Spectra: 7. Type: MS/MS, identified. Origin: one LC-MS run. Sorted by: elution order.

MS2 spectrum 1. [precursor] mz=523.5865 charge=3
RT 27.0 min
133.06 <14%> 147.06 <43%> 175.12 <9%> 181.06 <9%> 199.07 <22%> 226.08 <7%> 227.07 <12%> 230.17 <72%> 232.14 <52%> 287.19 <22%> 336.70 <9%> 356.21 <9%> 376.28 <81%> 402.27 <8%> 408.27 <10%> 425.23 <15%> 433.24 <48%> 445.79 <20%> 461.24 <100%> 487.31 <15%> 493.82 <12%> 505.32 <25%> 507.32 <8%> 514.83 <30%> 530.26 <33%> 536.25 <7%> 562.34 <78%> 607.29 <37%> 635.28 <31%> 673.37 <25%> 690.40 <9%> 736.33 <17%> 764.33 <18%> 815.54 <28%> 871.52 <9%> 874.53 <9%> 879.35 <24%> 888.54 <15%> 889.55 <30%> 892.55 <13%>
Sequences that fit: {"[+229.1629]-GC[+71.0371]C[+71.0371]EDQGEK[+229.1629]": "90%"}
Species: Homo sapiens
What each peak is:
ion	m/z
y1+	376.28
y2+	505.32
y3+	562.34
y4+	690.40
b1+	287.19
b2+	461.24
b3+	635.28
b4+	764.33
b5+	879.35
y2-H2O+	487.31
y4-NH3+	673.37
y4-H2O++	336.70
a2+	433.24
a3+	607.29
a4+	736.33
cleaved tag	230.17

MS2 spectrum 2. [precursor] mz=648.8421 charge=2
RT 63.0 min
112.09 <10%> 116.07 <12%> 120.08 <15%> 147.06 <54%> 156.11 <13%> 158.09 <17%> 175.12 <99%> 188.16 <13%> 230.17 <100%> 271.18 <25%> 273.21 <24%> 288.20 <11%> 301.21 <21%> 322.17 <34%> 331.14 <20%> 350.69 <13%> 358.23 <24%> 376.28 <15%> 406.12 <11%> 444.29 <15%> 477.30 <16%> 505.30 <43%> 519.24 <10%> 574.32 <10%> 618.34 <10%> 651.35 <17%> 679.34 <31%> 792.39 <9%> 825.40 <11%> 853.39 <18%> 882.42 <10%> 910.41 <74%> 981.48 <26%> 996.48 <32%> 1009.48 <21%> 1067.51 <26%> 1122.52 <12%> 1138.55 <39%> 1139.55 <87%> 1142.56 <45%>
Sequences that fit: {"[+229.1629]-AGFC[+71.0371]C[+71.0371]GVIR": "90%"}
Species: Homo sapiens
What each peak is:
ion	m/z
y1+	175.12
y2+	288.20
y4+	444.29
y5+	618.34
y6+	792.39
y8+	996.48
b1+	301.21
b2+	358.23
b3+	505.30
b4+	679.34
b5+	853.39
b6+	910.41
b7+	1009.48
y1-NH3+	158.09
y2-NH3+	271.18
a1+	273.21
a3+	477.30
a4+	651.35
a5+	825.40
a6+	882.42
a7+	981.48
internal C[+71.0371]GV	331.14
internal C[+71.0371]C[+71.0371]G	406.12
imm R-NH3	112.09
imm F	120.08
cleaved tag	230.17

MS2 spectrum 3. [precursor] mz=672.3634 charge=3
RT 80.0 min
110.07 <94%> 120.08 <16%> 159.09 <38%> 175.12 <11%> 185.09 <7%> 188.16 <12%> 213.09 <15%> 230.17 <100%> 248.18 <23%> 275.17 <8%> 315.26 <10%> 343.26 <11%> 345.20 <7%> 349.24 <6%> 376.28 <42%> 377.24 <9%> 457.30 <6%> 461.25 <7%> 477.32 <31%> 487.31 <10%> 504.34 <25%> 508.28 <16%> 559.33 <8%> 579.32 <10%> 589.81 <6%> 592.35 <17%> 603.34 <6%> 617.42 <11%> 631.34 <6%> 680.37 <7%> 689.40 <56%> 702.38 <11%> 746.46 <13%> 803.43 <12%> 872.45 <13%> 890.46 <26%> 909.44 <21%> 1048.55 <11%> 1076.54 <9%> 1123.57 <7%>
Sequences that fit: {"[+229.1629]-INC[+71.0371]ATSWIHPDTK[+229.1629]": "90%"}
Species: Homo sapiens
What each peak is:
ion	m/z
y1+	376.28
y2+	477.32
y3+	592.35
y4+	689.40
b1+	343.26
b2+	457.30
b3+	631.34
b4+	702.38
b5+	803.43
b6+	890.46
b7+	1076.54
b6-H2O+	872.45
a1+	315.26
a7+	1048.55
internal PD-CO	185.09
internal PD	213.09
imm H	110.07
imm W	159.09
cleaved tag	230.17

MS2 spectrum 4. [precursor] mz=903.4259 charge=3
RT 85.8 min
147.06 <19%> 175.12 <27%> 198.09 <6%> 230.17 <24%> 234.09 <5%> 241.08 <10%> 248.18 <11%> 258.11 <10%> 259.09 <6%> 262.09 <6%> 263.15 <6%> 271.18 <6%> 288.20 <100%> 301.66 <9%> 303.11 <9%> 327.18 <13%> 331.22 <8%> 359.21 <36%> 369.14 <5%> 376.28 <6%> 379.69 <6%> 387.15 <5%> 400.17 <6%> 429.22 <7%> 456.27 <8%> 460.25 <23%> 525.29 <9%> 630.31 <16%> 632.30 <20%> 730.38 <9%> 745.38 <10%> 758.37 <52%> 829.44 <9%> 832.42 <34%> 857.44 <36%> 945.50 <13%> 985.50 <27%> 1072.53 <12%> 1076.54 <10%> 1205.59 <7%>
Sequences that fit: {"[+229.1629]-EPC[+71.0371]QVQSC[+71.0371]QEEMISLGDGDIR": "90%"}
Species: Homo sapiens
What each peak is:
ion	m/z
y1+	175.12
y2+	288.20
y4+	460.25
y6+	632.30
y7+	745.38
y8+	832.42
y9+	945.50
y10+	1076.54
y11+	1205.59
b1+	359.21
b2+	456.27
b3+	630.31
b4+	758.37
b5+	857.44
b6+	985.50
b7+	1072.53
y2-NH3+	271.18
a1+	331.22
a4+	730.38
a5+	829.44
internal SC[+71.0371]-CO	234.09
internal EE-H2O	241.08
internal QE	258.11
internal EE	259.09
internal SC[+71.0371]	262.09
internal C[+71.0371]Q	303.11
internal QEE-H2O	369.14
internal QEE	387.15
internal PC[+71.0371]Q	400.17
cleaved tag	230.17

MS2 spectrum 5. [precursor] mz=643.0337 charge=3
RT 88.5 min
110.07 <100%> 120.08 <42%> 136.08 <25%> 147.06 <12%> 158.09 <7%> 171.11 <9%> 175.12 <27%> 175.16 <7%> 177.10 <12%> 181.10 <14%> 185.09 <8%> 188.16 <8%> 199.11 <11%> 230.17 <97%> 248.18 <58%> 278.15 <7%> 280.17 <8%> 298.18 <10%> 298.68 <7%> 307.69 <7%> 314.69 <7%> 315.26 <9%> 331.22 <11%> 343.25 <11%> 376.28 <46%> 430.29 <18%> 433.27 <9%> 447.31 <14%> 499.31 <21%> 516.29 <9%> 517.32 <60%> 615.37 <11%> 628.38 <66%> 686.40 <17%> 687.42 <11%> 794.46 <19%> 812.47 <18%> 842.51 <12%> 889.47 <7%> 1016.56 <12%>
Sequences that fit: {"[+229.1629]-TVSPPTVC[+71.0371]TIPTVVGR": "90%"}
Species: Homo sapiens
What each peak is:
ion	m/z
y1+	175.12
y6+	628.38
y6++	314.69
y8+	842.51
y9+	1016.56
b1+	331.22
b2+	430.29
b3+	517.32
b6+	812.47
y1-NH3+	158.09
b3-H2O+	499.31
b6-H2O+	794.46
internal PTV-H2O	280.17
internal PTV	298.18
cleaved tag	230.17

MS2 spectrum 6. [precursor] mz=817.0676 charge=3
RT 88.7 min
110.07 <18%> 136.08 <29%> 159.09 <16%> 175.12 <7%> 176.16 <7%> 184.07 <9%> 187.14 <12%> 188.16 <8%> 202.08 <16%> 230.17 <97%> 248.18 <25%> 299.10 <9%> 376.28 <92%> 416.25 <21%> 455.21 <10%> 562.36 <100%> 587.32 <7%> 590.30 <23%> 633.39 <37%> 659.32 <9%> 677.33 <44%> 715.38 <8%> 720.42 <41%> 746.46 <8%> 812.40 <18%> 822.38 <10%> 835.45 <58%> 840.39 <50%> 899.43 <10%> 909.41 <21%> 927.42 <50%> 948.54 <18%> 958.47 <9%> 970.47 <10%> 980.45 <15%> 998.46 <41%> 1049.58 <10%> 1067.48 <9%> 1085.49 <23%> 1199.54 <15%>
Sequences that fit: {"[+229.1629]-WC[+71.0371]SYSASNNSTIDSAWK[+229.1629]": "90%"}
Species: Homo sapiens
What each peak is:
ion	m/z
y1+	376.28
y2+	562.36
y3+	633.39
y4+	720.42
y5+	835.45
y6+	948.54
y7+	1049.58
b1+	416.25
b2+	590.30
b3+	677.33
b4+	840.39
b5+	927.42
b6+	998.46
b7+	1085.49
b8+	1199.54
b3-H2O+	659.32
b4-H2O+	822.38
b5-H2O+	909.41
b6-H2O+	980.45
b7-H2O+	1067.48
a4+	812.40
a5+	899.43
a6+	970.47
internal SN-H2O	184.07
internal SN	202.08
imm Y	136.08
imm W	159.09
cleaved tag	230.17

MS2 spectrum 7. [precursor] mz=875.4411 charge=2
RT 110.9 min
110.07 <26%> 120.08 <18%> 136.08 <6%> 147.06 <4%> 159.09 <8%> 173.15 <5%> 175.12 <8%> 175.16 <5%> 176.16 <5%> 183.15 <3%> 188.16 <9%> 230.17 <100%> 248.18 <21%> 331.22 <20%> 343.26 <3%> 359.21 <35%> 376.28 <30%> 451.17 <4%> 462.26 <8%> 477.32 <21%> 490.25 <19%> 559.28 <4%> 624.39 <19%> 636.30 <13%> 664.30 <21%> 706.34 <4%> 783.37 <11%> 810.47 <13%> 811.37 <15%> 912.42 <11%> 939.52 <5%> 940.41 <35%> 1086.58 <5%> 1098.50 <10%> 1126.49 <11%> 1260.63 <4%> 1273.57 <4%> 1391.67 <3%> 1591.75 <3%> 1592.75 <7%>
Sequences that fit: {"[+229.1629]-EMC[+71.0371]FEWFTK[+229.1629]": "90%"}
Species: Homo sapiens
What each peak is:
ion	m/z
y1+	376.28
y2+	477.32
y3+	624.39
y4+	810.47
y5+	939.52
y6+	1086.58
y7+	1260.63
y8+	1391.67
b1+	359.21
b2+	490.25
b3+	664.30
b4+	811.37
b5+	940.41
b6+	1126.49
b7+	1273.57
a1+	331.22
a2+	462.26
a3+	636.30
a4+	783.37
a5+	912.42
a6+	1098.50
internal C[+71.0371]FE	451.17
imm F	120.08
imm W	159.09
cleaved tag	230.17

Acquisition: Organism of origin: Homo sapiens. Recorded for this sample: strain: HUDEP2; material: cells; mixed conditions: wild type and HBB knockout. The proteins underwent trypsin digestion. Acquired on LTQ Orbitrap with HCD.